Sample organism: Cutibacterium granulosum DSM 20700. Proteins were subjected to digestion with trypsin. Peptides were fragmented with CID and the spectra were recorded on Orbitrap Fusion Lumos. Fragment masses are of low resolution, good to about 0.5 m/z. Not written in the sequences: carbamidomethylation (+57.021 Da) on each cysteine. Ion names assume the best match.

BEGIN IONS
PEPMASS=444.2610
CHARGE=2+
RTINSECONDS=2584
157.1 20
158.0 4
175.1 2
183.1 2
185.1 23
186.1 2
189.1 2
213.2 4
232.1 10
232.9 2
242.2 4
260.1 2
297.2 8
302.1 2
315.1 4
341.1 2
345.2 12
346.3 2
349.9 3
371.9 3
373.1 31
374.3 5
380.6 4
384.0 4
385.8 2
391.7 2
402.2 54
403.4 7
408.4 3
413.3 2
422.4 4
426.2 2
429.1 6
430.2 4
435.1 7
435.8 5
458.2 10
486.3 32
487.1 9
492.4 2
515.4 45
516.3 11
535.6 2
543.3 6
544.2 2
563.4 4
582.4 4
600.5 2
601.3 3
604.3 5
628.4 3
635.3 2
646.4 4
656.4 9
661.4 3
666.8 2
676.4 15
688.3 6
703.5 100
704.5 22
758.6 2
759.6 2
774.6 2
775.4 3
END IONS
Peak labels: y7 703.5 | y4 402.2 | y5 515.4 | b5 486.3 | b4 373.1 | b2 185.1 | y7 iso1 704.5 | y1-18 or a2 157.1 | y3 345.2 | y5 iso1 516.3 | a5 458.2 | y2 232.1 | b5 iso1 487.1 | b7 656.4 | y4 iso1 403.4 | b6 543.3 | b4 iso1 374.3 | b3 242.2 | y6 646.4 | b6 iso1 544.2 | y1 175.1
Potential peptides:
* AIGMIGLGR	near certain, 99%
Monoisotopic mass: 886.5059 Da
Matched intensity: 74%
Backbone bonds with an ion: 7 of 8
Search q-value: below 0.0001
Precursor neutral mass: 886.507 Da
Order taken from the database: A1-I2